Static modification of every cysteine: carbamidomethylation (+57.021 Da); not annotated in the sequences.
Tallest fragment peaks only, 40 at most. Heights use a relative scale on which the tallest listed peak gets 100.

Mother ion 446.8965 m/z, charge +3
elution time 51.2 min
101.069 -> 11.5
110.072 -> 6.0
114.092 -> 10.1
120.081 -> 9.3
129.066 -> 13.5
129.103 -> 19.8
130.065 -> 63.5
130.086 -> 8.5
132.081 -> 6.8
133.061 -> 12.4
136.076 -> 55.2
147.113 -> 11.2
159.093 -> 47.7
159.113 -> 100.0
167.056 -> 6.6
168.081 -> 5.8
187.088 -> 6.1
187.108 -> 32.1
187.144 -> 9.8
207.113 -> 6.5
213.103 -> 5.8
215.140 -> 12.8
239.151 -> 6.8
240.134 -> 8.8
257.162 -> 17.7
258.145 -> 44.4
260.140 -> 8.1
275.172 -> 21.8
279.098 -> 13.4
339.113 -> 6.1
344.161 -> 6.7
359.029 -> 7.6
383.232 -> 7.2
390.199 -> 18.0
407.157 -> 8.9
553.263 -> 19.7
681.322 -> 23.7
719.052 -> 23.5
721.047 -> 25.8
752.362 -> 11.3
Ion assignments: 147.113 [y1], 275.172 [y2], 390.199 [y3], 553.263 [y4], 681.322 [y6], 752.362 [y7], 187.108 [b2], 129.103 [y1-H2O], 130.086 [y1-NH3], 257.162 [y2-H2O], 258.145 [y2-NH3], 187.088 [y3-NH3++], 383.232 [b4-H2O], 159.113 [a2], 129.066 [int AG], 187.144 [int LT-CO], 215.140 [int LT], 279.098 [int YD], 407.157 [int YDQ], 136.076 [Y immonium], 159.093 [W immonium]
Best candidate: SVLTWAGAYDQK
Confidence: 0.99
Runners-up: nothing close
PTMs: none
Share of listed intensity explained: 68%
Cleavages seen: 7 of 11
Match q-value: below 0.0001
From protein: Peptidase S9 prolyl oligopeptidase catalytic domain-containing protein (HMPREF9195_01366, A0AA87NQJ8)
Position in protein: 161-172
Measured neutral mass: 1337.668 Da

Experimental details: Sample conditions: material: cell pellet. Enzyme used for proteolysis: trypsin. Instrument for these spectra: Q Exactive.